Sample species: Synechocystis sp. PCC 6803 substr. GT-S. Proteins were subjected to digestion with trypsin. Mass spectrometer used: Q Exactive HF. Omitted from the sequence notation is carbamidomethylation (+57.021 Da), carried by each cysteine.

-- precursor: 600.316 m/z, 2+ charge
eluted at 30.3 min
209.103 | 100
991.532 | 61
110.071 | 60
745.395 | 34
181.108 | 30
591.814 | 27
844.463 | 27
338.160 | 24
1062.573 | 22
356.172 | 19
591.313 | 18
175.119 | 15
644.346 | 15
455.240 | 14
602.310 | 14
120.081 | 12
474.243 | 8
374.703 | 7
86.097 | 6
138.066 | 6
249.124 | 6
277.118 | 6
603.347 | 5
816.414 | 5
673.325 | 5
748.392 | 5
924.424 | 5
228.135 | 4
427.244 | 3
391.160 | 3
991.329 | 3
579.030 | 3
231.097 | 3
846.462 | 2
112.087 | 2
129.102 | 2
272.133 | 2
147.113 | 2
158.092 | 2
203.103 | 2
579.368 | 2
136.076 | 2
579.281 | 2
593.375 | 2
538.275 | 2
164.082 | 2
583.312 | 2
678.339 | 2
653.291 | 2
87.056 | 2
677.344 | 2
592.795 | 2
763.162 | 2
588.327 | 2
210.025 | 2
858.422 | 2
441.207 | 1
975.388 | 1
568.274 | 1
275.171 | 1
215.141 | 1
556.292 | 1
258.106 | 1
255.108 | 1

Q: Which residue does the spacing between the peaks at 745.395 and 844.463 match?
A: The gap is 99.068, which matches valine (V), residue mass 99.068.

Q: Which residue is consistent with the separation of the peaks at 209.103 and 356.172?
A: The gap equals 147.069 and corresponds to phenylalanine (F), which has a residue mass of 147.068.

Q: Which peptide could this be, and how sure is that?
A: HAFVTGIANNR
Probability: 0.99

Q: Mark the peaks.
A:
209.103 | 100 b2
991.532 | 61 y9
110.071 | 60 immonium H
745.395 | 34 y7
181.108 | 30 a2
591.814 | 27 unknown
844.463 | 27 y8
338.160 | 24 b3-H2O
1062.573 | 22 y10
356.172 | 19 b3
591.313 | 18 parent-H2O^2
175.119 | 15 y1
644.346 | 15 y6
455.240 | 14 b4
602.310 | 14 unknown
120.081 | 12 immonium F
474.243 | 8 y4
374.703 | 7 unknown
86.097 | 6 immonium L/I
138.066 | 6 unknown
249.124 | 6 unknown
277.118 | 6 unknown
603.347 | 5 unknown
816.414 | 5 unknown
673.325 | 5 unknown
748.392 | 5 unknown
924.424 | 5 unknown
228.135 | 4 unknown
427.244 | 3 a4
391.160 | 3 unknown
991.329 | 3 unknown
579.030 | 3 unknown
231.097 | 3 unknown
846.462 | 2 unknown
112.087 | 2 immonium R-NH3
129.102 | 2 unknown
272.133 | 2 y2-NH3
147.113 | 2 unknown
158.092 | 2 y1-NH3
203.103 | 2 unknown
579.368 | 2 unknown
136.076 | 2 unknown
579.281 | 2 unknown
593.375 | 2 unknown
538.275 | 2 b5-H2O
164.082 | 2 unknown
583.312 | 2 unknown
678.339 | 2 unknown
653.291 | 2 unknown
87.056 | 2 immonium N
677.344 | 2 unknown
592.795 | 2 unknown
763.162 | 2 unknown
588.327 | 2 unknown
210.025 | 2 unknown
858.422 | 2 unknown
441.207 | 1 unknown
975.388 | 1 unknown
568.274 | 1 unknown
275.171 | 1 unknown
215.141 | 1 unknown
556.292 | 1 b5
258.106 | 1 unknown
255.108 | 1 unknown

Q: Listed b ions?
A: b2, b3, b4 and b5.

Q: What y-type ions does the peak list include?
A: y1, y4, y6, y7, y8, y9 and y10.

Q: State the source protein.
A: Enoyl-[acyl-carrier-protein] reductase [NADH] FabI (fabI, P73016), residues 8 to 18.

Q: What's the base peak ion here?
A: That peak, m/z 209.103, is b2: the first 2 residues (HA), charge 1+.